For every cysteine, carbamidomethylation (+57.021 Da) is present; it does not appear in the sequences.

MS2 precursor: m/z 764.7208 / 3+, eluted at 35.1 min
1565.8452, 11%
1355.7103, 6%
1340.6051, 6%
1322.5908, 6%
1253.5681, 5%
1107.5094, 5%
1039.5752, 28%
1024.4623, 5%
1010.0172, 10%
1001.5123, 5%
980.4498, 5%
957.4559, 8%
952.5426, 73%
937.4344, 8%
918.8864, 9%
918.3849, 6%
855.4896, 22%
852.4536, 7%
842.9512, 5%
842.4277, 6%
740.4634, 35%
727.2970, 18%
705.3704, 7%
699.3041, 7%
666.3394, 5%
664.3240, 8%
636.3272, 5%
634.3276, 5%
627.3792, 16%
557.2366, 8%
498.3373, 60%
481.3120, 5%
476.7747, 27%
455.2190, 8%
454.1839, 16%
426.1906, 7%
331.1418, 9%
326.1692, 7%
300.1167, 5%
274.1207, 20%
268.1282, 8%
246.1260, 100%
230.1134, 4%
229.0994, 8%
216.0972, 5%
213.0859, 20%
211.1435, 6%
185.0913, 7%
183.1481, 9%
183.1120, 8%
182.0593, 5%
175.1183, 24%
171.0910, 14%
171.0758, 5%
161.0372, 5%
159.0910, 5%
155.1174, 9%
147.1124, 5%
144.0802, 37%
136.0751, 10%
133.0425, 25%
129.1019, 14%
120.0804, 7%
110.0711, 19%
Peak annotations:
- y1, 175.12
- y4, 498.34
- y5, 627.38
- y6, 740.46
- y7, 855.49
- y8, 952.54
- y8^2, 476.77
- y9, 1039.58
- y12, 1355.71
- y14, 1565.85
- y18^2, 1010.02
- b2, 274.12
- b3, 331.14
- b6, 727.30
- b8, 937.43
- b9, 1024.46
- b11, 1253.57
- b12, 1340.61
- y4-NH3, 481.31
- y15-H2O^2, 842.95
- b10-H2O, 1107.51
- b12-H2O, 1322.59
- a1, 133.04
- a2, 246.13
- a6, 699.30
- internal PI-CO, 183.15
- internal SP, 185.09
- internal PI, 211.14
- internal PD, 213.09
- internal QS, 216.10
- internal TQ, 230.11
- internal SPD, 300.12
- internal PDL, 326.17
- internal GCVH, 454.18
- immonium H, 110.07
Rank 1: CLGCVHPISTQSPDLEPILR [very strong]
Precursor error: +0.2 ppm
Matched intensity: 73%
Cleavages seen: 12 of 19
From protein: Kininogen-1 (KNG1, P01042)
Residues: 142-161
Organism: Homo sapiens
Neutral mass: 2291.141 Da

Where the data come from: The specimen is from Homo sapiens. The sample: material: urine; clinical group: healthy; extract: protein fraction (ultrafiltration retentate, digested); fraction: fraction 6; method: LC-MS/MS, Q Exactive. Spectra were acquired by HCD fragmentation.